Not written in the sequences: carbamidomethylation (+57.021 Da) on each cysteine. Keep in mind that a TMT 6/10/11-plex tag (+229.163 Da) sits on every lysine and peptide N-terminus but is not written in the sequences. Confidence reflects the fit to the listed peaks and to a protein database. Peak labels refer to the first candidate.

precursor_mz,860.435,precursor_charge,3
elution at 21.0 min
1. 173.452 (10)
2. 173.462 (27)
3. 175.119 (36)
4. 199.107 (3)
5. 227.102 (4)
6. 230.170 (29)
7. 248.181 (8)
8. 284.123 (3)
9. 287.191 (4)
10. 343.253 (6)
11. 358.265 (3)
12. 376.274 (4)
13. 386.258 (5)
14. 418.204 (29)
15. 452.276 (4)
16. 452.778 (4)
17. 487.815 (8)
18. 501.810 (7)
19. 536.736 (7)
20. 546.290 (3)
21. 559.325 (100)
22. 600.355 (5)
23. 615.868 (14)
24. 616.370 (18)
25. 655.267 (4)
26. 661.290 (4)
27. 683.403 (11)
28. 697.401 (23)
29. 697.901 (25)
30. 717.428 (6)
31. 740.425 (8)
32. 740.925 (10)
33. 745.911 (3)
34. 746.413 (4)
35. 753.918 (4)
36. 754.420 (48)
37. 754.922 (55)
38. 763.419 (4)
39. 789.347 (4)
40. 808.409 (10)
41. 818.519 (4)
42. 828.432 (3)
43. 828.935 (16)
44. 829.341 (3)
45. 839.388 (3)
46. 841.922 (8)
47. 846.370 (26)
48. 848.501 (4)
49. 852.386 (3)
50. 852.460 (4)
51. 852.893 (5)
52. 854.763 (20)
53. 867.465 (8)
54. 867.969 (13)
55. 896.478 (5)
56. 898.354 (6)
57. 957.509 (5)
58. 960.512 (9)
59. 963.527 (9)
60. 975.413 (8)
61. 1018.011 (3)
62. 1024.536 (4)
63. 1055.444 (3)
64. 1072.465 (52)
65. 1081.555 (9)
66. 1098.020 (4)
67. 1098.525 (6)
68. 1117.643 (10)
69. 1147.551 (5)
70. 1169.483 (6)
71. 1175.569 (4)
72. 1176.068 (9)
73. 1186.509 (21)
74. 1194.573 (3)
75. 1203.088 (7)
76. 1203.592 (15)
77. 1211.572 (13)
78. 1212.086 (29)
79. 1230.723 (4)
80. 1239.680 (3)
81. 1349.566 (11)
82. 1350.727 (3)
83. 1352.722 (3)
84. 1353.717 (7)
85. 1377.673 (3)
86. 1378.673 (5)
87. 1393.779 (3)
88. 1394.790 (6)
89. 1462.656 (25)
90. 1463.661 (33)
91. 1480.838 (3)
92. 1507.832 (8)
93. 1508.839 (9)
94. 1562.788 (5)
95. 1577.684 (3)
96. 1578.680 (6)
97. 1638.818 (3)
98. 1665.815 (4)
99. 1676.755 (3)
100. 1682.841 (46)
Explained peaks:
- y1 +R, 175.119
- y3 +QD, 418.204
- y5 +QD, 661.290
- y6 +Q, 789.347
- y7 +G, 846.370
- y8 +E, 975.413
- y9 +P, 1072.465
- y9^2+, 536.736
- y10 +N, 1186.509
- y11 +Y, 1349.566
- y12 +L, 1462.656
- y13 +D, 1577.684
- y14 +V, 1676.755
- b1 +G, 287.191
- b2 +V, 386.258
- b3 +C, 546.290
- b4^2+ +K, 452.276
- b5^2+ +V, 501.810
- b6 +D, 1117.643
- b6^2+, 559.325
- b7 +L, 1230.723
- b7^2+, 615.868
- b8 +Y, 1393.779
- b8^2+, 697.401
- b9 +N, 1507.832
- b9^2+, 754.420
- b11^2+ +PE, 867.465
- b15^2+, 1081.555
- b17^2+ +QD, 1203.088
- y7-17, 829.341
- y9-17, 1055.444
- y10-17, 1169.483
- b9-17^2+, 745.911
- b17-17^2+, 1194.573
- a2, 358.265
- prec-17^3+, 854.763
- int. PE-28, 199.107
- int. PE, 227.102
- int. PEG, 284.123
- int. PEGQQD, 655.267
- intact tag, 230.170
- b4^2+ isotope, 452.778
- b7^2+ isotope, 616.370
- b8^2+ isotope, 697.901
- b9-17^2+ isotope, 746.413
- b9^2+ isotope, 754.922
- b11^2+ isotope, 867.969
- b17^2+ isotope, 1203.592
- y12 isotope, 1463.661
- b9 isotope, 1508.839
Top candidate: GVCKVDLYNPEGQQDQDR (confidence 99%)
PTMs: only the fixed ones
Chemical formula: C103[13C]8H177N29[15N]2O37S
Calculated monoisotopic mass: 2578.2851 Da
Matched intensity: 67%
Cleavages seen: 15 of 17
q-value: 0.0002
Residues whose order the peaks leave open: Q14-D15, Q16-D17

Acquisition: The sample was obtained from Homo sapiens. Experimental condition: material: sperm from semen; clinical group: normal. The proteins underwent trypsin digestion. Tandem mass spectra were obtained on Orbitrap Fusion by means of HCD fragmentation.